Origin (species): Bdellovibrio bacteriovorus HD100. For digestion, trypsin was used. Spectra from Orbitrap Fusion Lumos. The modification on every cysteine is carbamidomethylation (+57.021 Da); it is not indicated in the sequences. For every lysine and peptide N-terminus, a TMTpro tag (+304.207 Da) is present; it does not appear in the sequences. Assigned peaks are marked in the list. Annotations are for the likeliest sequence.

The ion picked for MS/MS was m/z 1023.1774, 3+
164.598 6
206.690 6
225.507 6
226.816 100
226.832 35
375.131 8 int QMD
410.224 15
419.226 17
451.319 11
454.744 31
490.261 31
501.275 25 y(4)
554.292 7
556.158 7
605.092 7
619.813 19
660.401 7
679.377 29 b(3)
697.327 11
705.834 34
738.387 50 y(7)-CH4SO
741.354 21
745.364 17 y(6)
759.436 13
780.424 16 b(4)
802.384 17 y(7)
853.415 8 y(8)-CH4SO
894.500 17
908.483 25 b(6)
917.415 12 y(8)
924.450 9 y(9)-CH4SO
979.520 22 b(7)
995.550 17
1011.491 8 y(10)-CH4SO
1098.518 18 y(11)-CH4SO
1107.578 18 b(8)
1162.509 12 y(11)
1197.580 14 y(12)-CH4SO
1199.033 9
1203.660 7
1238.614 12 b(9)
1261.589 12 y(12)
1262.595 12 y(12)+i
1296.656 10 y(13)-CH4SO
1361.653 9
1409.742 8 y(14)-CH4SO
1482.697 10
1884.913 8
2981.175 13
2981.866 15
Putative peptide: NM(+15.99)ITGAAQMDGAILVVSSADGPM(+15.99)PQTR (confidence 90%)
Formula: C121[13C]7H216N34[15N]2O44S3
Bonds covered: 12 of 26
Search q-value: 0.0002
Organism: Bdellovibrio bacteriovorus